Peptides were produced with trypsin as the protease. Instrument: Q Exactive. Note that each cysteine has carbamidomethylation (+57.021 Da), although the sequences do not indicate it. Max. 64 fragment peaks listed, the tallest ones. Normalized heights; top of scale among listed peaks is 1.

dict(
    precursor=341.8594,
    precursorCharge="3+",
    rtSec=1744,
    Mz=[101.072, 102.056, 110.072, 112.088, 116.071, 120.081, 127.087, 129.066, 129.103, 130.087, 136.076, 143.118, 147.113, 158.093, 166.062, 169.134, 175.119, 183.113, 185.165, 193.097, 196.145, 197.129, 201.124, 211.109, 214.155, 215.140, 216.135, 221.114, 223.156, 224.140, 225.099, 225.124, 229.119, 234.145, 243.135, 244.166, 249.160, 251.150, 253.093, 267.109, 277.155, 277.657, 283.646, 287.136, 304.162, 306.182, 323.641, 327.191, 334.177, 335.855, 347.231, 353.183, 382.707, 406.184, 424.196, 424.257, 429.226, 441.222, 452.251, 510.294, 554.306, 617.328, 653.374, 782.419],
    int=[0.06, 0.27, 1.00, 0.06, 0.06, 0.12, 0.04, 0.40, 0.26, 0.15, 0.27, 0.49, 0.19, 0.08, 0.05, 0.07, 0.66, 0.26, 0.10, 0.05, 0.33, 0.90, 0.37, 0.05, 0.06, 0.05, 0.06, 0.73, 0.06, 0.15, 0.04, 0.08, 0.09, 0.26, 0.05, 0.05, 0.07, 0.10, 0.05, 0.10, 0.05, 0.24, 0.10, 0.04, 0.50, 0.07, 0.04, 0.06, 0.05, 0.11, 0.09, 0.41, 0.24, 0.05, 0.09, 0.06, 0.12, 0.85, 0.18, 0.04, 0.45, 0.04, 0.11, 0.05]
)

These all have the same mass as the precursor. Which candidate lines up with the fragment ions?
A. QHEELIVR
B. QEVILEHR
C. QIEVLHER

Choose C, QIEVLHER.

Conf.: 0.99
Fragment ions: 175.119 y1, 304.162 y2, 441.222 y3, 221.114 y3^2, 554.306 y4, 277.657 y4^2, 653.374 y5, 327.191 y5^2, 782.419 y6, 158.093 y1-17, 287.136 y2-17, 424.196 y3-17, 382.707 y6-18^2, 224.140 b2-18, 225.124 b2-17, 353.183 b3-18, 452.251 b4-18, 101.072 a1, 214.155 a2, 335.855 precursor-18^3, 201.124 internal EV-28, 211.109 internal EV-18, 215.140 internal IE-28, 223.156 internal LH-28, 229.119 internal EV, 243.135 internal IE, 251.150 internal LH, 267.109 internal HE, 102.056 immonium E, 110.072 immonium H, 112.088 immonium R-17